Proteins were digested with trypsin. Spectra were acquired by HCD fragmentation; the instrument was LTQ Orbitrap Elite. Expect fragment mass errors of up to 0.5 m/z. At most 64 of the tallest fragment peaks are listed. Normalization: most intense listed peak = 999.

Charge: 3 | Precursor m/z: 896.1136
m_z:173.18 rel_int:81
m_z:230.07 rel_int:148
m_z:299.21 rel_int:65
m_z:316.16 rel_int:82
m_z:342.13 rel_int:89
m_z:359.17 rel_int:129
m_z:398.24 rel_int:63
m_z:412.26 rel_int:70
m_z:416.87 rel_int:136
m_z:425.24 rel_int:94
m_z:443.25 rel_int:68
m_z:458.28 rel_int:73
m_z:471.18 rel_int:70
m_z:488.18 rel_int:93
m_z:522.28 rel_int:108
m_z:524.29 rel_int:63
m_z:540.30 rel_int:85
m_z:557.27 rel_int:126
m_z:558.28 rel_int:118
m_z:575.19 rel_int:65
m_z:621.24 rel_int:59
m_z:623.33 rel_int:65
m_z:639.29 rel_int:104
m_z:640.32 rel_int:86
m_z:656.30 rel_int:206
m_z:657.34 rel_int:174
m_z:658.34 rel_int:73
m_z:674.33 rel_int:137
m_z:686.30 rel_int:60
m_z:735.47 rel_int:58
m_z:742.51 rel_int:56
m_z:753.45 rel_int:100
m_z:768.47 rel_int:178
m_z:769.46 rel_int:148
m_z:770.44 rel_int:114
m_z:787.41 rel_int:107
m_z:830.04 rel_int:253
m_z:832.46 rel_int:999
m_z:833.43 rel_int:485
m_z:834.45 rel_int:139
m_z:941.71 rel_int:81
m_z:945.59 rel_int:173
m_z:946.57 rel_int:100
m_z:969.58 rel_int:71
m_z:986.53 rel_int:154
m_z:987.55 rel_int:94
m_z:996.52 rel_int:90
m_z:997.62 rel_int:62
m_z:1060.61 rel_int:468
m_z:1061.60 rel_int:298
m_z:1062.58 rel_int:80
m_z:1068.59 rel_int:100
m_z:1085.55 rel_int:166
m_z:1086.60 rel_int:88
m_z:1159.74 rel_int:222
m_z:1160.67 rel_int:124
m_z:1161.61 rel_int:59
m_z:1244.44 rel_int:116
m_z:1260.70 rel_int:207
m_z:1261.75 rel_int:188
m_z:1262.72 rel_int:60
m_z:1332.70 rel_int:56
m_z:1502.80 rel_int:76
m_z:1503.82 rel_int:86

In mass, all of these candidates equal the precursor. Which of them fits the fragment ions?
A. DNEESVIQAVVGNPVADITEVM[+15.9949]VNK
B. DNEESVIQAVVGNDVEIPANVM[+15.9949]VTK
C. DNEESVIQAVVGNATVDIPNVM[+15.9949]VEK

Option C.

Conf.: 99%
Marked peaks: 230.07 [b2+], 342.13 [b3-NH3+], 359.17 [b3+], 416.87 [y7++], 458.28 [b8++], 471.18 [b4-NH3+], 488.18 [b4+], 522.28 [y4+], 557.27 [b5-H2O+], 575.19 [b5+], 656.30 [b6-H2O+], 674.33 [b6+], 735.47 [y6+], 787.41 [b7+], 832.46 [y7+], 833.43 [y7+ iso1], 941.71 [y18-H2O++], 945.59 [y8+], 946.57 [y8+ iso1], 969.58 [b9-NH3+], 986.53 [b9+], 987.55 [b9+ iso1], 1060.61 [y9+], 1061.60 [y9+ iso1], 1068.59 [b10-NH3+], 1085.55 [b10+], 1086.60 [b10+ iso1], 1159.74 [y10+], 1160.67 [y10+ iso1], 1260.70 [y11+], 1261.75 [y11+ iso1], 1502.80 [y14+], 1503.82 [y14+ iso1]